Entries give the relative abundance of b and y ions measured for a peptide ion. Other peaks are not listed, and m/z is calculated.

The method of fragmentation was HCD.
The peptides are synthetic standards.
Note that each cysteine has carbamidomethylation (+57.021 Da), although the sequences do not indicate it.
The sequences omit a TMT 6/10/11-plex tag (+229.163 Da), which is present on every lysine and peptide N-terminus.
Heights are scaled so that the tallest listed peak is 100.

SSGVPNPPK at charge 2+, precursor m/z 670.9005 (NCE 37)
317.202; 10 (b1)
376.276; 34 (y1)
404.234; 5 (b2)
461.256; 45 (b3)
473.328; 19 (y2)
560.324; 100 (b4)
570.381; 98 (y3)
684.424; 9 (y4)
771.420; 47 (b6)
781.477; 67 (y5)
937.567; 3 (y7)
1024.599; 5 (y8)

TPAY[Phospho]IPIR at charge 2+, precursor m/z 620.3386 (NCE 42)
175.119; 100 (y1)
288.203; 8 (y2)
331.218; 64 (b1)
385.256; 46 (y3)
428.271; 3 (b2)
455.233; 4 (y7 2+)
498.340; 9 (y4)
499.308; 33 (b3)
741.370; 7 (y5)
742.337; 49 (b4)
812.407; 11 (y6)
855.422; 20 (b5)
909.459; 54 (y7)

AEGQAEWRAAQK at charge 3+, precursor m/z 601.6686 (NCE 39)
301.207; 13 (b1)
376.276; 21 (y1)
401.758; 3 (y5 2+)
430.250; 16 (b2)
487.271; 5 (b3)
494.798; 100 (y6 2+)
504.334; 16 (y2)
559.319; 2 (y7 2+)
575.371; 21 (y3)
579.299; 13 (b8 2+)
594.838; 3 (y8 2+)
615.330; 23 (b4)
646.409; 32 (y4)
650.336; 2 (b10 2+)
658.867; 2 (y9 2+)
686.367; 19 (b5)
687.378; 23 (y10 2+)
714.365; 5 (b11 2+)
751.899; 10 (y11 2+)
815.410; 56 (b6)
1001.489; 3 (b7)

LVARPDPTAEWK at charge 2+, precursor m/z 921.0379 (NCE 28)
343.254; 3 (b1)
376.276; 10 (y1)
441.274; 2 (b6 2+)
442.323; 3 (b2)
513.360; 1 (b3)
562.355; 14 (y2)
669.461; 8 (b4)
691.398; 3 (y3)
733.404; 1 (b11 2+)
881.541; 100 (b6)
960.535; 89 (y6)
1150.678; 1 (b9)
1172.615; 4 (y8)
1279.721; 5 (b10)
1465.800; 1 (b11)

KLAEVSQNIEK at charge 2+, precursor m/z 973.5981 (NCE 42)
376.276; 81 (y1)
500.334; 7 (b5 2+)
505.318; 42 (y2)
543.850; 13 (b6 2+)
587.428; 100 (b1)
607.879; 8 (b7 2+)
618.402; 18 (y3)
664.901; 9 (b8 2+)
700.512; 41 (b2)
732.445; 17 (y4)
771.549; 32 (b3)
860.504; 7 (y5)
900.592; 75 (b4)
947.536; 19 (y6)
999.660; 24 (b5)
1046.604; 7 (y7)
1086.692; 15 (b6)
1175.647; 6 (y8)
1214.751; 8 (b7)
1246.684; 5 (y9)
1328.794; 20 (b8)
1359.768; 8 (y10)
1441.878; 5 (b9)

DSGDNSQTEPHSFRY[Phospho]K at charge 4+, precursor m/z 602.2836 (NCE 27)
345.197; 2 (b1)
376.276; 3 (y1)
415.211; 23 (y7 3+)
432.229; 2 (b2)
489.251; 6 (b3)
491.908; 11 (y9 3+)
505.257; 3 (y5 2+)
534.594; 4 (y10 3+)
563.605; 12 (y11 3+)
596.610; 7 (b14 3+)
601.619; 7 (y12 3+)
604.278; 26 (b4)
622.313; 94 (y7 2+)
686.834; 16 (y8 2+)
718.320; 30 (b5)
737.358; 100 (y9 2+)
801.387; 8 (y10 2+)
805.353; 12 (b6)
844.903; 5 (y11 2+)
933.411; 8 (b7)
1163.501; 4 (b9)

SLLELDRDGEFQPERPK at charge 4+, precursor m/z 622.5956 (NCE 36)
237.168; 12 (y2 2+)
315.218; 33 (y3 2+)
317.202; 17 (b1)
376.276; 17 (y1)
428.266; 25 (y5 2+)
430.286; 29 (b2)
473.328; 88 (y2)
492.295; 8 (y6 2+)
528.816; 21 (b7 2+)
529.953; 100 (y11 3+)
543.370; 38 (b3)
565.830; 54 (y7 2+)
586.330; 62 (b8 2+)
605.990; 71 (y13 3+)
614.840; 4 (b9 2+)
630.351; 8 (y8 2+)
658.862; 88 (y9 2+)
679.362; 58 (b10 2+)
686.699; 8 (y15 3+)
716.375; 42 (y10 2+)
724.393; 8 (y16 3+)
752.896; 29 (b11 2+)
785.497; 8 (b5)
816.925; 38 (b12 2+)
855.525; 8 (y5)
900.524; 33 (b6)
929.973; 12 (b14 2+)

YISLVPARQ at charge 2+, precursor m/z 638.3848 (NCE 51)
147.076; 15 (y1)
303.178; 6 (y2)
393.234; 66 (b1)
442.272; 6 (y8 2+)
471.267; 12 (y4)
506.318; 51 (b2)
565.350; 15 (b8 2+)
570.336; 6 (y5)
593.350; 100 (b3)
706.434; 23 (b4)
770.452; 4 (y7)
805.502; 5 (b5)

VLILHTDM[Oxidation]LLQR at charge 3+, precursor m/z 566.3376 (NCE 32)
175.119; 13 (y1)
303.178; 5 (y2)
329.239; 7 (b1)
403.279; 32 (b5 2+)
416.262; 9 (y3)
442.323; 23 (b2)
446.731; 1 (y7 2+)
453.802; 18 (b6 2+)
511.316; 25 (b7 2+)
515.261; 18 (y8 2+)
529.346; 10 (y4)
555.407; 63 (b3)
571.803; 2 (y9 2+)
584.833; 14 (b8 2+)
641.376; 10 (b9 2+)
668.491; 100 (b4)
676.381; 13 (y5)
684.887; 1 (y11 2+)
697.918; 4 (b10 2+)
761.947; 3 (b11 2+)
791.408; 19 (y6)
805.550; 3 (b5)
892.456; 36 (y7)
1029.515; 8 (y8)
1142.599; 2 (y9)

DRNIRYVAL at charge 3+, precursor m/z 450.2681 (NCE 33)
132.102; 100 (y1)
203.139; 43 (y2)
251.153; 44 (b2 2+)
308.174; 15 (b3 2+)
345.197; 33 (b1)
364.716; 9 (b4 2+)
442.767; 19 (b5 2+)
502.804; 59 (y8 2+)
573.833; 22 (b7 2+)
609.351; 20 (b8 2+)
621.372; 7 (y5)
734.456; 11 (y6)
848.499; 11 (y7)

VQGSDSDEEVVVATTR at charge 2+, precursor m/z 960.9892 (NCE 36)
175.119; 34 (y1)
276.167; 11 (y2)
329.239; 100 (b1)
377.214; 9 (y3)
448.251; 20 (y4)
457.297; 49 (b2)
514.319; 17 (b3)
547.320; 20 (y5)
601.351; 11 (b4)
646.388; 17 (y6)
716.378; 60 (b5)
745.457; 26 (y7)
803.410; 11 (b6)
874.499; 20 (y8)
918.437; 51 (b7)
1003.542; 71 (y9)
1047.479; 26 (b8)
1118.569; 9 (y10)
1176.522; 71 (b9)
1205.601; 86 (y11)
1275.590; 40 (b10)
1320.628; 11 (y12)
1374.659; 34 (b11)
1407.660; 11 (y13)
1464.681; 46 (y14)
1473.727; 14 (b12)
1544.764; 3 (b13)
1592.740; 37 (y15)
1746.859; 9 (b15)